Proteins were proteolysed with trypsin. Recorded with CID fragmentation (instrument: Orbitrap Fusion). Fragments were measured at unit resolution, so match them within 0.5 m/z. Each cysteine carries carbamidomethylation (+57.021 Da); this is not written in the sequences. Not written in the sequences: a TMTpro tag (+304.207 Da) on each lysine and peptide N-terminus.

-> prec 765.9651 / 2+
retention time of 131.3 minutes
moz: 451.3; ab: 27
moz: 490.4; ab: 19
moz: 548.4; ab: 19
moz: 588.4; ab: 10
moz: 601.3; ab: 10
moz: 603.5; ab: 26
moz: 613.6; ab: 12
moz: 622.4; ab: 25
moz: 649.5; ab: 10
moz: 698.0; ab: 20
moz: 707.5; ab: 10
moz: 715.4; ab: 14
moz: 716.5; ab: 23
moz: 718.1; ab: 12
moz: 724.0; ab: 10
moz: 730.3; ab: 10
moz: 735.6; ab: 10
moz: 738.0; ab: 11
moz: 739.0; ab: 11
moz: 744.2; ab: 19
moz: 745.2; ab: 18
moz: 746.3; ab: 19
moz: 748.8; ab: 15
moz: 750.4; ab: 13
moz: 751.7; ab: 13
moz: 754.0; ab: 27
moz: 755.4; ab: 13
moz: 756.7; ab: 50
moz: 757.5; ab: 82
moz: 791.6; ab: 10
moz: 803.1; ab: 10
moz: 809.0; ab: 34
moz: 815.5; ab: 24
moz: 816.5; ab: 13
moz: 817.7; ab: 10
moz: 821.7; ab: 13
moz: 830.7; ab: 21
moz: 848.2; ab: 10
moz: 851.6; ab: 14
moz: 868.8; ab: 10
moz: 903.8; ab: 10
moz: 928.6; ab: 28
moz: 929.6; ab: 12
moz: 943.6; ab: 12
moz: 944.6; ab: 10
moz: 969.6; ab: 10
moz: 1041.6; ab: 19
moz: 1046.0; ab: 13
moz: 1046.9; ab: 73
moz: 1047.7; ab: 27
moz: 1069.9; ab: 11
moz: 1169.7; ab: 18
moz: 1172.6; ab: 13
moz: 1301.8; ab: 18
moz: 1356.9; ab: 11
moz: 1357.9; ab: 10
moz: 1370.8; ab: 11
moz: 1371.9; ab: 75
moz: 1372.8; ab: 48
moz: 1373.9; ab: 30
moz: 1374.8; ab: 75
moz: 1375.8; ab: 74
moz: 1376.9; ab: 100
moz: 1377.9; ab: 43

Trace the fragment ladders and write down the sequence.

With m/z 765.9651 and charge 2+, the precursor has a neutral mass of 1529.916 Da.

y series read C-terminus first; origin at water plus a proton (19.018):
y? 588.4: +569.4 = a gap that may be H + K(+304.21) (this step gives no order)
y? 815.5: +227.1 = a gap that may be A + R, or L/I + N, or Q + V (this step gives no order)
y? 928.6: +113.1 = L/I
y? 1041.6: +113.0 = L/I
y? 1169.7: +128.1 = Q
Last y ion to whole peptide (MH+): 361.2 = G with the terminal +304.21

b-ion series, N-terminus onward, starting at 1.007 (a proton):
b2 490.4: +489.4 = a gap that may be A + N, or G + Q, after taking off the terminal +304.21 (this step gives no order)
b3 603.5: +113.1 = L/I
b4 716.5: +113.0 = L/I
b5 830.7: +114.2 = N
b6 943.6: +112.9 = L/I
b? 1356.9: +413.3 = residues left unassigned
Beyond the last b ion, up to the whole peptide (MH+, less water): 156.0 = R

Sequence with mass gaps: GQLLNL[413.3]R. Leu and Ile weigh the same, so both are written L.

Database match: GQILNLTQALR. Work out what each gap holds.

413.3 = TQAL (calculated 413.227)
Its calculated mass is 1529.921 Da, and the precursor gives 1529.916.

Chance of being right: 99%
Peak annotations: 490.4 b(2) | 588.4 y(5) | 603.5 b(3) | 716.5 b(4) | 757.5 precursor-H2O++ | 815.5 y(7) | 816.5 y(7) iso1 | 830.7 b(5) | 928.6 y(8) | 929.6 y(8) iso1 | 943.6 b(6) | 1041.6 y(9) | 1169.7 y(10) | 1356.9 b(10) | 1357.9 b(10) iso1